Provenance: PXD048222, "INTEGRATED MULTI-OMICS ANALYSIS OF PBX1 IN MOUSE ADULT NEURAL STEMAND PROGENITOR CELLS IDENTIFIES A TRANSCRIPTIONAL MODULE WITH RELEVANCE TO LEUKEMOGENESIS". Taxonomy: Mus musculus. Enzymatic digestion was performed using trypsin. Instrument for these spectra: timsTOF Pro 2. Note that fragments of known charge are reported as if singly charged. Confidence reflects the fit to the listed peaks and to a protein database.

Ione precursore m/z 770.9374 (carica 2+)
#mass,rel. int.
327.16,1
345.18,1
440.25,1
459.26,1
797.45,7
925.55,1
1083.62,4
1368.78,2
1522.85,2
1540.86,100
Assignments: 327.16 -> b4-H2O+; 345.18 -> b4+; 440.25 -> b5-H2O+; 459.26 -> y4+; 797.45 -> y7+; 925.55 -> y8+; 1083.62 -> y10+; 1368.78 -> y13+; 1540.86 -> prec+
Ranking:
1) ATATISAKPQITNPK (0.90)
Elemental formula: C67H117N19O22
Matched intensity: 99%
Taxon: Mus musculus
Observed mass: 1539.860 Da
Order not fixed by the main ion series: A1-T2, A3-T4, S6-A7, P9-I11, T12-K15